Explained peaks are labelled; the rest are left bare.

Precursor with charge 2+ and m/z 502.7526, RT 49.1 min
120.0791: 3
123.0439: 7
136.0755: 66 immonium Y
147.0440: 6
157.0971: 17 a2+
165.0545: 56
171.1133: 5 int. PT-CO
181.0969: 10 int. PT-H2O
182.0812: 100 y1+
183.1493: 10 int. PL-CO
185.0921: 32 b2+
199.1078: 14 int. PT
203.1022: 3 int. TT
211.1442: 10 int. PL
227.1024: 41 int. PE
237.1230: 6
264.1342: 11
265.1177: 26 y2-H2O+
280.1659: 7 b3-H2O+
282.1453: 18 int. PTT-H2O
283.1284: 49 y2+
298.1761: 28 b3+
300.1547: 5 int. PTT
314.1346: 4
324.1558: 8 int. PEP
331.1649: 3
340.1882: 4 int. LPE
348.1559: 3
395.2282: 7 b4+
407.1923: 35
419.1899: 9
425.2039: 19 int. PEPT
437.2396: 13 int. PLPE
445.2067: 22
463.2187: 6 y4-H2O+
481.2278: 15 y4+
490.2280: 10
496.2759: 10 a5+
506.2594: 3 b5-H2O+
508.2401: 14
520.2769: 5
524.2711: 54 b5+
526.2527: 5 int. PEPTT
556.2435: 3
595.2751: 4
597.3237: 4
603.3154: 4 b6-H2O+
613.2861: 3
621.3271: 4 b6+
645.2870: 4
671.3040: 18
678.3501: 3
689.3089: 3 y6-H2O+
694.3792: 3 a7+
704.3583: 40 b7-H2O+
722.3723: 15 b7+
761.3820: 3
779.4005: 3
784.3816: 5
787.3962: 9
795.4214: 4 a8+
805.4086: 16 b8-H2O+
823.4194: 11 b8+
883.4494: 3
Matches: {"SPLPEPTTY": "98%"}
PTMs: none | Molecular formula: C46H69N9O16 | Precursor error: +4.4 ppm | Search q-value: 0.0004 | Taxon: Homo sapiens | Measured neutral mass: 1003.491 Da

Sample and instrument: The sample comes from Homo sapiens. Recorded for this sample: strain: C1R.B*35:01; material: B-lymphoblastoid cells; genotype: transfected with HLA-B*35:01; treatment: uninfected; extract: HLA class I peptides immunopurified with W6/32 antibody; fraction: pool 4. Protease treatment was omitted before the peptides were measured. For these measurements the instrument was Q Exactive.